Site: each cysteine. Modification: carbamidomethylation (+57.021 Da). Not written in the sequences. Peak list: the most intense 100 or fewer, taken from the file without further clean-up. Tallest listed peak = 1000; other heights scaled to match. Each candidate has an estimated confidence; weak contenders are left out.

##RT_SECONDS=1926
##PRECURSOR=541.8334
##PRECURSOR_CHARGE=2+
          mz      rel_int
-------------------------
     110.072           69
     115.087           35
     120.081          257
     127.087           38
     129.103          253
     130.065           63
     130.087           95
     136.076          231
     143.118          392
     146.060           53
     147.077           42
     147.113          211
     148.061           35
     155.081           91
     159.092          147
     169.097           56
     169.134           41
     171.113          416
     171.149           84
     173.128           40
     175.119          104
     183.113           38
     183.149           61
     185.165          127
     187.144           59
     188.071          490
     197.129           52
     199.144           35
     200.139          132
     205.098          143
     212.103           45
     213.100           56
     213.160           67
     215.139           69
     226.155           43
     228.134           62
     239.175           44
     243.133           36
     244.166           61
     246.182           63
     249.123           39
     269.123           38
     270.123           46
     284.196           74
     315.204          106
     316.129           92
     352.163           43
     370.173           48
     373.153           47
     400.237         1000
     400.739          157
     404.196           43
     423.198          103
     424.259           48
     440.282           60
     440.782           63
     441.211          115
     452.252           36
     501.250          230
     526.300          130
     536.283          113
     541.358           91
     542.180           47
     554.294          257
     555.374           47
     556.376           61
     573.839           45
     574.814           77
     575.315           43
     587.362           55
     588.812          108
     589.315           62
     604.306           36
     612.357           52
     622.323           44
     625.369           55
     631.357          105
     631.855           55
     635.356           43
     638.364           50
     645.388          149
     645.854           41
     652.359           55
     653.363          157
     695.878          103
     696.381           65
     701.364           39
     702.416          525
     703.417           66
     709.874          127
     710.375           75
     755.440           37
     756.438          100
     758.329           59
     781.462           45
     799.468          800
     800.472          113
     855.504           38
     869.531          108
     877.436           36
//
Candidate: GILPGGGTALVK (confidence 0.99)
Modified residues: none; Calculated mass: 1081.6495 Da; Precursor mass error: +2.5 ppm; Explained intensity: 44%; Bond coverage: 7 of 11; Protein's organism: Saccharomyces cerevisiae
Ions assigned:
129.103,y1-18
130.087,y1-17
143.118,a2
147.113,y1
171.113,b2
212.103,int(PGG)
246.182,y2
269.123,int(PGGG)
284.196,b3
370.173,int(PGGGT)
400.237,y9^2
400.739,y9^2 M+1
441.211,int(PGGGTA)
625.369,a8
635.356,b8-18
645.388,y7
653.363,b8
702.416,y8
703.417,y8 M+1
781.462,y9-18
799.468,y9
800.472,y9 M+1

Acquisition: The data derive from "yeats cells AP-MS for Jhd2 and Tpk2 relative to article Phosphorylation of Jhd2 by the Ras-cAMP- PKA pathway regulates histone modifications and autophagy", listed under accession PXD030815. The material is from Saccharomyces cerevisiae. The sample: material: affinity-purified protein complexes from cell lysate; medium: YPD rich medium; time: grown to OD600 1.0; extract: anti-FLAG or IgG bead affinity purification, on-bead trypsin digest. Enzyme used for proteolysis: trypsin. Instrument used: Q Exactive HF. Fragmentation used: HCD.